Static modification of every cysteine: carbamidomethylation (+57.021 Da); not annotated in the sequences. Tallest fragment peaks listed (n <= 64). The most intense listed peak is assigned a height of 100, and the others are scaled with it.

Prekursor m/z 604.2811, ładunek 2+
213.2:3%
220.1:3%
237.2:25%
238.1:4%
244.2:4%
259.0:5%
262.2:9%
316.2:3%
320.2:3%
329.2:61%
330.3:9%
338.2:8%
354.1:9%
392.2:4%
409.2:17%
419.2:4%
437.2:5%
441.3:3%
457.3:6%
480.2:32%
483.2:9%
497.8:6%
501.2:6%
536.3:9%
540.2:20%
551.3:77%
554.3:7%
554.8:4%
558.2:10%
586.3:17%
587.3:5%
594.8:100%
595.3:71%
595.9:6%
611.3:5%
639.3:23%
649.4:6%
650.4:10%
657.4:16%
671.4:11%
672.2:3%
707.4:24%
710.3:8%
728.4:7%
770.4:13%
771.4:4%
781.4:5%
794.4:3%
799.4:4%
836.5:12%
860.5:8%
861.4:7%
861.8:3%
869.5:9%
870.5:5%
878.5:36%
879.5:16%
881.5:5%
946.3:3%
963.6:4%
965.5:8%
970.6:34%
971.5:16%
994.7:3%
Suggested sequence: ELEEGVAAM(+15.99)SR - 0.99
Modified residues: oxidation on M9 | Calculated mass: 1206.5551 Da | Precursor error: -6.1 ppm | Share of listed intensity explained: 48% | Cleavages seen: 8 of 10 | Species: Prymnesium parvum | Precursor neutral mass: 1206.548 Da
Matched peaks:
mz,ion
244.2,y2-H2O
262.2,y2
354.1,b3-H2O or y7++
392.2,y3-NH3
409.2,y3
480.2,y4
483.2,b4-H2O
501.2,b4
540.2,b5-H2O or y10++
551.3,y5
558.2,b5
594.8,precursor-H2O++
639.3,b6-H2O
650.4,y6
657.4,b6
707.4,y7
710.3,b7-H2O
728.4,b7
781.4,b8-H2O
799.4,b8
836.5,y8
946.3,b9
965.5,y9

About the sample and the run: Origin (species): Prymnesium parvum. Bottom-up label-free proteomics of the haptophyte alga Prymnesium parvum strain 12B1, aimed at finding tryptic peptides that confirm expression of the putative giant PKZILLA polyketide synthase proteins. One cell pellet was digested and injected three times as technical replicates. Sample details: strain: 12B1; material: lyophilized cell pellet; extract: tryptic peptides (urea/SDS lysate). For digestion, trypsin was used. MS/MS on Orbitrap Fusion, fragmentation by CID. Fragment masses are of low resolution, good to about 0.5 m/z.